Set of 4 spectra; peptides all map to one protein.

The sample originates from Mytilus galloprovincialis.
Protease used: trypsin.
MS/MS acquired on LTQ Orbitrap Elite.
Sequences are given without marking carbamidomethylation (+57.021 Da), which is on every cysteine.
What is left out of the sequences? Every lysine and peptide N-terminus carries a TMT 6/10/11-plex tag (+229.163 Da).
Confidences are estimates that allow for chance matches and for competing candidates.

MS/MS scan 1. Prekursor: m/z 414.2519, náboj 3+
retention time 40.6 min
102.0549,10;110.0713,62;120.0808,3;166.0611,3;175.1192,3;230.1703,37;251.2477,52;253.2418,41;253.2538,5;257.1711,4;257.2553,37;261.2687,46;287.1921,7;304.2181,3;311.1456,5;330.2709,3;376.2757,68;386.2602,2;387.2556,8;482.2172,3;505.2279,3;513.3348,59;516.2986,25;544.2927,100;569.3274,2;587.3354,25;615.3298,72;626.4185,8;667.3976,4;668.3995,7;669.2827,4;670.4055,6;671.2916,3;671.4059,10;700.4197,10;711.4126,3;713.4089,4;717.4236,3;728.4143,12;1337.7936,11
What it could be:
* GQEAIHK: 0.99
Ions assigned:
  102.0549 E immonium
  110.0713 H immonium
  230.1703 cleaved tag
  257.1711 y2++
  287.1921 b1
  376.2757 y1
  387.2556 a2
  513.3348 y2
  516.2986 a3
  544.2927 b3
  587.3354 a4
  615.3298 b4
  626.4185 y3
  700.4197 a5
  728.4143 b5

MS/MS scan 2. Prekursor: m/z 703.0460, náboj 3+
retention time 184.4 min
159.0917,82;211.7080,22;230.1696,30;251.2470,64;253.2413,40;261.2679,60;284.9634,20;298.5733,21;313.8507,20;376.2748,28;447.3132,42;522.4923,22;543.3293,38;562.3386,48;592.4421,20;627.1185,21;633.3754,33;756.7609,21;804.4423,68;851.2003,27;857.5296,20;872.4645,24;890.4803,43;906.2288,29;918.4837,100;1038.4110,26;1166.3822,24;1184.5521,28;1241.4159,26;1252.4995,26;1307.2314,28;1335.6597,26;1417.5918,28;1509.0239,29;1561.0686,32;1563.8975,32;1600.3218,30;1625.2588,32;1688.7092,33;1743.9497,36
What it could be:
* LAEFNNWIEQADAK: 0.99
Ions assigned:
  159.0917 W immonium
  230.1696 cleaved tag
  376.2748 y1
  447.3132 y2
  543.3293 b3
  562.3386 y3
  633.3754 y4
  804.4423 b5
  872.4645 y6-H2O
  890.4803 y6
  918.4837 b6

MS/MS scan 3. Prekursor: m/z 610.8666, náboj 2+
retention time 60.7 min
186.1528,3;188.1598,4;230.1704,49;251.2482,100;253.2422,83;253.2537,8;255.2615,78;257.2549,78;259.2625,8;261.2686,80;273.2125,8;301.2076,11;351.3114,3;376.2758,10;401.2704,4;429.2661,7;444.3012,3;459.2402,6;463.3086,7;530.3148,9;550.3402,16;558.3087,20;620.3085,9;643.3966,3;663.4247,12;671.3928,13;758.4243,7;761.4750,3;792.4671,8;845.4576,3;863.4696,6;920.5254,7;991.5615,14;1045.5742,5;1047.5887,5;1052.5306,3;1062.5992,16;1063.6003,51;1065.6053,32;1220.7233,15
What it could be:
* AQELSSK: 0.99
Ions assigned:
  230.1704 cleaved tag
  273.2125 a1
  301.2076 b1
  376.2758 y1
  401.2704 a2
  429.2661 b2
  463.3086 y2
  530.3148 a3
  550.3402 y3
  558.3087 b3
  643.3966 a4
  663.4247 y4
  671.3928 b4
  758.4243 b5
  792.4671 y5
  845.4576 b6
  920.5254 y6
  1220.7233 parent

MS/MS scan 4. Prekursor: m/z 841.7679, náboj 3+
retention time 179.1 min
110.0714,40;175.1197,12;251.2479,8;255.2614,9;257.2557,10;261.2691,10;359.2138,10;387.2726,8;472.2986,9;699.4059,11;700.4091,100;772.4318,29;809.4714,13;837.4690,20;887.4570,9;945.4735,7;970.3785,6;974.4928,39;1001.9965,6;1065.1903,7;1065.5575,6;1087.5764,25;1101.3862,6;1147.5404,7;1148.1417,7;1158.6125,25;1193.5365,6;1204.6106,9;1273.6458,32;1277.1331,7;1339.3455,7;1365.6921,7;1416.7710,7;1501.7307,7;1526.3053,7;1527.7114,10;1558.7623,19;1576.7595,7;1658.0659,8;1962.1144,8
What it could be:
* ELLDHQGDIDALSDAAQDLVR: 0.99
Ions assigned:
  110.0714 H immonium
  175.1197 y1
  359.2138 b1
  387.2726 y3
  472.2986 b2
  700.4091 b4
  772.4318 y7
  809.4714 a5
  837.4690 b5
  887.4570 y8
  974.4928 y9
  1087.5764 y10
  1158.6125 y11
  1273.6458 y12
  1365.6921 b10
  1558.7623 y15

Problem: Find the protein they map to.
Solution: Nesprin-1 (MGAL_10B088968, A0A8B6F2T3).